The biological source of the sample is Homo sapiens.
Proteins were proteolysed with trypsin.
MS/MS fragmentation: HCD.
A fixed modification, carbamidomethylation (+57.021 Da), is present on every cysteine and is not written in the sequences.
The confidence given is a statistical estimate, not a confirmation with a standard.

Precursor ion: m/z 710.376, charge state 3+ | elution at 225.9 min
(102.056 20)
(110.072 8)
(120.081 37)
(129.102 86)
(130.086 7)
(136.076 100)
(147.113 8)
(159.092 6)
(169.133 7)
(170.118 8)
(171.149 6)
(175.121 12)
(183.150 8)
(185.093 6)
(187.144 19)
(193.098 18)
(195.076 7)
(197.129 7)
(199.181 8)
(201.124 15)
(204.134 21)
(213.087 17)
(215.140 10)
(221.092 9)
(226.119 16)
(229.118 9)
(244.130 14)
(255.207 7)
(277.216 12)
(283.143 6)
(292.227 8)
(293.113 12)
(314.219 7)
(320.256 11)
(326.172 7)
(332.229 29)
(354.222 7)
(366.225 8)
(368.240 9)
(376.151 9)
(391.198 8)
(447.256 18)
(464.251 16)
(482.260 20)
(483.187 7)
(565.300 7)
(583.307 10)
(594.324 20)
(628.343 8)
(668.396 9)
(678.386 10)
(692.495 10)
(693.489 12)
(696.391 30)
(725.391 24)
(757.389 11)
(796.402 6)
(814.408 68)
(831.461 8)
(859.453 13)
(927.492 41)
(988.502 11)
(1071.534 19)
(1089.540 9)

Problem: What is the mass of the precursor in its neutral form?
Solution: Neutral mass = 3 × (m/z − 1.00728) = 2128.106 Da.

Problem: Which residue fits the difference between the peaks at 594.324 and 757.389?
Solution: Between the peaks lies a gap of 163.065, matching tyrosine (Y), for which the residue mass is 163.063.

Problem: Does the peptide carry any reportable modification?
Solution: Yes. Modification(s): cyclisation to pyroglutamate on the N-terminus.

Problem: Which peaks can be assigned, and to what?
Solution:
y1: 147.113
y2: 204.134
y3: 332.229
y4: 447.256
y5: 594.324
y6: 757.389
y7: 814.408
y8: 927.492
y8++: 464.251
b4: 482.260
b5: 583.307
b6: 696.391
b7: 859.453
b8: 988.502
b9: 1089.540
y1-H2O: 129.102
y1-NH3: 130.086
y3-H2O: 314.219
y7-H2O: 796.402
b5-H2O: 565.300
b6-H2O: 678.386
b9-H2O: 1071.534
a2: 197.129
a6: 668.396
a7: 831.461
internal-TL-CO: 187.144
internal-GY-CO: 193.098
internal-TL: 215.140
internal-GY: 221.092
internal-DK: 244.130
internal-YE: 293.113
internal-FDK: 391.198
internal-GYFD: 483.187
imm. E: 102.056
imm. F: 120.081
imm. Y: 136.076

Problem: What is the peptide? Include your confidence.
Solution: [-17.0265]-QLKETLYETIIGYFDKGK
Match confidence: 99%

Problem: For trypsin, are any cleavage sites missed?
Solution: The number of missed sites is 2: after K3 and K16.

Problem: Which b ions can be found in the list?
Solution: b4, b5, b6, b7, b8 and b9.